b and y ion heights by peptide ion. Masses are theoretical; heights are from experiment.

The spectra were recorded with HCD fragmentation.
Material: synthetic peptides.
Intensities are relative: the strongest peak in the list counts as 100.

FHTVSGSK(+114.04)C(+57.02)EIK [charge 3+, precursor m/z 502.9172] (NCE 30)
147.113 <49> y1
260.197 <39> y2
285.135 <100> b2
386.182 <20> b3
389.239 <11> y3
396.208 <4> y5++
439.724 <13> y6++
468.234 <11> y7++
485.251 <7> b4
511.750 <15> y8++
549.270 <59> y4
572.283 <6> b5
611.808 <7> y10++
624.277 <9> b10++
680.338 <9> y11++
716.336 <16> b7
791.408 <14> y5
878.440 <8> y6
935.461 <7> y7
1022.494 <25> y8

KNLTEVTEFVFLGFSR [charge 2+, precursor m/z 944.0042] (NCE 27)
175.119 <6> y1
243.145 <16> b2
262.151 <8> y2
356.229 <25> b3
409.219 <4> y3
457.277 <15> b4
466.241 <35> y4
551.290 <4> y9++
579.325 <19> y5
586.320 <27> b5
651.348 <2> y11++
685.388 <41> b6
726.393 <45> y6
786.436 <10> b7
825.462 <25> y7
879.957 <3> y15++
915.478 <17> b8
972.530 <44> y8
1062.547 <10> b9
1101.573 <32> y9
1161.615 <18> b10
1202.620 <100> y10
1301.689 <55> y11
1308.683 <6> b11
1421.767 <7> b12
1430.731 <40> y12
1531.779 <49> y13
1644.863 <24> y14
1758.906 <19> y15

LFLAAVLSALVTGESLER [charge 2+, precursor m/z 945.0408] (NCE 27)
175.119 <5> y1
261.160 <17> b2
374.244 <16> b3
445.281 <5> b4
504.278 <14> y4
516.318 <31> b5
615.386 <38> b6
633.320 <5> y5
690.342 <46> y6
728.471 <14> b7
791.389 <53> y7
815.503 <6> b8
886.540 <6> b9
890.458 <58> y8
999.624 <12> b10
1003.542 <60> y9
1074.579 <57> y10
1161.611 <100> y11
1274.695 <88> y12
1373.763 <41> y13
1444.801 <25> y14
1515.838 <14> y15

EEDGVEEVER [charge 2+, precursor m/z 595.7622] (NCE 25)
175.119 <6> y1
259.092 <12> b2
304.162 <12> y2
374.119 <2> b3
380.695 <2> y6++
403.230 <15> y3
431.141 <2> b4
466.720 <4> y8++
530.209 <4> b5
532.273 <27> y4
659.252 <1> b6
661.315 <100> y5
760.384 <9> y6
817.405 <17> y7
932.432 <35> y8

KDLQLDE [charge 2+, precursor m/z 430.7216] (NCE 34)
148.060 <100> y1
243.140 <7> b4++
244.129 <23> b2
263.087 <65> y2
357.213 <28> b3
376.171 <4> y3
485.272 <33> b4
598.356 <14> b5
617.314 <4> y5
713.383 <18> b6

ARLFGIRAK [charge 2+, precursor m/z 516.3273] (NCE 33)
147.113 <67> y1
218.150 <33> y2
228.146 <33> b2
407.756 <67> b7++
443.275 <22> b8++
544.357 <44> y5
545.319 <22> b5
658.404 <33> b6
691.425 <67> y6
804.509 <100> y7

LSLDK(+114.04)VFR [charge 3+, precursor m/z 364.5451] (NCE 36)
175.119 <82> y1
201.123 <42> b2
322.187 <100> y2
421.256 <100> y3
663.394 <42> y4
778.421 <83> y5
891.505 <5> y6

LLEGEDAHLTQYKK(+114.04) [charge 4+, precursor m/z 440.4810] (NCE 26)
227.175 <43> b2
261.156 <1> y1
276.661 <2> y3++
356.218 <4> b3
368.205 <3> y8+++
389.251 <15> y2
391.214 <2> y5++
433.206 <1> b8++
449.561 <4> y10+++
468.569 <5> y11+++
511.583 <1> y12+++
516.285 <11> y7++
549.278 <6> y13+++
551.804 <21> y8++
552.314 <41> y3
609.317 <40> y9++
657.309 <2> b6
673.839 <36> y10++
680.373 <11> y4
702.349 <100> y11++
766.871 <41> y12++
781.420 <14> y5
894.504 <9> y6
1031.563 <3> y7

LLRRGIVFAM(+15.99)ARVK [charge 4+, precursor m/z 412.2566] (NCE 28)
147.113 <16> y1
237.163 <3> y4++
246.181 <4> y2
270.192 <5> b4++
298.703 <1> b5++
310.681 <5> y5++
346.200 <3> y6++
355.245 <6> b6++
383.277 <1> b3
402.282 <9> y3
404.779 <74> b7++
419.734 <7> y7++
467.615 <53> b12+++
469.268 <5> y8++
473.319 <40> y4
473.950 <4> y12+++
478.314 <100> b8++
500.638 <15> b13+++
513.832 <98> b9++
587.350 <5> b10++
620.355 <11> y5
691.392 <6> y6

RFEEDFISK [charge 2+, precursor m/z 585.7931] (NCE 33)
147.113 <39> y1
234.145 <73> y2
347.229 <10> y3
433.219 <3> b3
494.297 <10> y4
512.740 <5> b8++
562.262 <8> b4
677.289 <95> b5
824.357 <100> b6
937.441 <44> b7
1024.473 <16> b8